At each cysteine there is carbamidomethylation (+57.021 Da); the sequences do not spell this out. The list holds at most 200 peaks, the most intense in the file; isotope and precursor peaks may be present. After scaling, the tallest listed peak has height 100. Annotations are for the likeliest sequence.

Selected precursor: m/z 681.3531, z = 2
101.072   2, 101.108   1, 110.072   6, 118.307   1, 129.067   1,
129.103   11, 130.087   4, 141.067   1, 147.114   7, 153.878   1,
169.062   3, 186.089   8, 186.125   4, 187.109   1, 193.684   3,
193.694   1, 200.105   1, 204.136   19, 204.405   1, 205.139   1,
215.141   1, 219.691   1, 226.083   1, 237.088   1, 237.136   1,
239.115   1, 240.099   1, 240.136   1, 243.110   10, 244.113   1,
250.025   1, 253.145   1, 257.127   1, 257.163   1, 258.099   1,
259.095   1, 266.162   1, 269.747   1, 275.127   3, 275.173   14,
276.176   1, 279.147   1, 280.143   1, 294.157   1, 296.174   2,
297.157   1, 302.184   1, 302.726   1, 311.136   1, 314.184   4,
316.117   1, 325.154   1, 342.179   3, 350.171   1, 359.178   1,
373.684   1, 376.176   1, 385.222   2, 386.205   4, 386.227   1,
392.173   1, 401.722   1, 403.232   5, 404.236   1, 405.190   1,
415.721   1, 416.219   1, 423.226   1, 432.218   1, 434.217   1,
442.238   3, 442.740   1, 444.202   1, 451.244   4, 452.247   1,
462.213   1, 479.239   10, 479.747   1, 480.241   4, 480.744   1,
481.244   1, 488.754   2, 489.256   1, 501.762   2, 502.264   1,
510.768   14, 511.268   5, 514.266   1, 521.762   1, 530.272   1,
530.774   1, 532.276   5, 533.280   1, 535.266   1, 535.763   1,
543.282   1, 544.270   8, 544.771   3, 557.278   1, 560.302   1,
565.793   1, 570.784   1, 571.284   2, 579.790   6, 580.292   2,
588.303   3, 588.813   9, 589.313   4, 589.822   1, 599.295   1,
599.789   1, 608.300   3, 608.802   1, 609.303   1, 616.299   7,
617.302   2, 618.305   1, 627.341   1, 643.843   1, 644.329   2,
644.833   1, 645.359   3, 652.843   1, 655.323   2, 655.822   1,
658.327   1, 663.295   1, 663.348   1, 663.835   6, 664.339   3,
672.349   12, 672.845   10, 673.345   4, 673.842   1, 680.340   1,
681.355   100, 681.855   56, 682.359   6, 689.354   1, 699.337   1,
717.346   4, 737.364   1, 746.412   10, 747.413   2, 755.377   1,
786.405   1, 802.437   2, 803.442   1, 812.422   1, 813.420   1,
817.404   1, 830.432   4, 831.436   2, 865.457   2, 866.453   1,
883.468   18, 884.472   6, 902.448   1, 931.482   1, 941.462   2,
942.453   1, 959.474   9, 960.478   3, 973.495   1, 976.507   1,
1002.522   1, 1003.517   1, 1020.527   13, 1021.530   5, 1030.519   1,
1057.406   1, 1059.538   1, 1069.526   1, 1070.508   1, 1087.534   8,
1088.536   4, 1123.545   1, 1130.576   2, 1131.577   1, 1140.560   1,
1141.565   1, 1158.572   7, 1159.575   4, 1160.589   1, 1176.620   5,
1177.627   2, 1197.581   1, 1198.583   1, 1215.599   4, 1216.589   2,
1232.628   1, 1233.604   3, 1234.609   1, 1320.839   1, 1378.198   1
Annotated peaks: 147.114 [y1 +K]; 204.136 [y2 +G]; 275.173 [y3 +A]; 403.232 [y4 +Q]; 532.276 [y5 +E]; 645.359 [y6 +L]; 746.412 [y7 +T]; 883.468 [y8 +H]; 442.238 [y8^2+]; 1020.527 [y9 +H]; 510.768 [y9^2+]; 560.302 [y10^2+ +V]; 1176.620 [y11 +G]; 588.813 [y11^2+]; 652.843 [y12^2+ +Q]; 186.089 [b2 +GQ]; 243.110 [b3 +G]; 342.179 [b4 +V]; 479.239 [b5 +H]; 616.299 [b6 +H]; 717.346 [b7 +T]; 359.178 [b7^2+]; 830.432 [b8 +L]; 415.721 [b8^2+]; 959.474 [b9 +E]; 1087.534 [b10 +Q]; 544.270 [b10^2+]; 1158.572 [b11 +A]; 579.790 [b11^2+]; 1215.599 [b12 +G]; 608.300 [b12^2+]; 129.103 [y1-H2O]; 130.087 [y1-NH3]; 186.125 [y2-H2O]; 187.109 [y2-NH3]; 257.163 [y3-H2O]; 385.222 [y4-H2O]; 386.205 [y4-NH3]; 514.266 [y5-H2O]; 865.457 [y8-H2O]; 1002.522 [y9-H2O]; 501.762 [y9-H2O^2+]; 643.843 [y12-H2O^2+]; 644.329 [y12-NH3^2+]; 169.062 [b2-NH3]; 226.083 [b3-NH3]; 325.154 [b4-NH3]; 462.213 [b5-NH3]; 699.337 [b7-H2O]; 350.171 [b7-H2O^2+]; 812.422 [b8-H2O]; 941.462 [b9-H2O]; 942.453 [b9-NH3]; 1069.526 [b10-H2O]; 1070.508 [b10-NH3]; 535.266 [b10-H2O^2+]; 1140.560 [b11-H2O]; 570.784 [b11-H2O^2+]; 1197.581 [b12-H2O]; 599.295 [b12-H2O^2+]; 599.789 [b12-NH3^2+]; 314.184 [a4]; 451.244 [a5]; 588.303 [a6]; 689.354 [a7]; 802.437 [a8]; 931.482 [a9]; 1059.538 [a10]; 1130.576 [a11]; 672.349 [parent-H2O^2+]; 681.355 [parent^2+]; 129.067 [int AG]; 200.105 [int QA]; 215.141 [int TL]; 237.136 [int VH]; 239.115 [int HT]; 257.127 [int QAG]; 275.127 [int HH]; 294.157 [int GVH]; 376.176 [int HHT]; 481.244 [int HTLE]; 489.256 [int HHTL]; 101.072 [imm(Q)]; 101.108 [imm(K)]; 110.072 [imm(H)]; 205.139 [y2 iso1]; 244.113 [b3 iso1]; 276.176 [y3 iso1]; 386.227 [y4-H2O iso1]; 404.236 [y4 iso1]; 416.219 [b8^2+ iso1]; 442.740 [y8^2+ iso1]; 452.247 [a5 iso1]; 480.241 [b5 iso1]; 502.264 [y9-H2O^2+ iso1]; 511.268 [y9^2+ iso1]; 533.280 [y5 iso1]; 535.763 [b10-H2O^2+ iso1]; 544.771 [b10^2+ iso1]; 580.292 [b11^2+ iso1]; 589.313 [y11^2+ iso1]; 608.802 [b12^2+ iso1]; 617.302 [b6 iso1]; 618.305 [b6 iso2]; 644.833 [y12-NH3^2+ iso1]; 672.845 [parent-H2O^2+ iso1]; 673.345 [parent-H2O^2+ iso2]; 673.842 [parent-H2O^2+ iso3]; 681.855 [parent^2+ iso1]; 682.359 [parent^2+ iso2]; 747.413 [y7 iso1]; 803.442 [a8 iso1]; 813.420 [b8-H2O iso1]; 831.436 [b8 iso1]; 866.453 [y8-H2O iso1]; 884.472 [y8 iso1]; 960.478 [b9 iso1]; 1003.517 [y9-H2O iso1]; 1021.530 [y9 iso1]; 1088.536 [b10 iso1]; 1131.577 [a11 iso1]; 1141.565 [b11-H2O iso1]; 1159.575 [b11 iso1]; 1160.589 [b11 iso2]; 1177.627 [y11 iso1]
Putative peptide: GQGVHHTLEQAGK (confident)
Chemical formula: C57H92N20O19
Theoretical neutral mass: 1360.6848 Da
Intensity explained: 91%
Cleavages seen: 12 of 12
Protein: Suprabasin (SBSN, Q6UWP8)
Organism: Homo sapiens
Precursor neutral mass: 1360.692 Da
Stretches of unproven order: none

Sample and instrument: The sample material stems from Homo sapiens. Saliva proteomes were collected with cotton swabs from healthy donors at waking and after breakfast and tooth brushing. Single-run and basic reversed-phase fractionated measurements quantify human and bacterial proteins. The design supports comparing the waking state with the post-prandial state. The sample: material: saliva; clinical group: healthy; fraction: 7. Fragmentation used: HCD.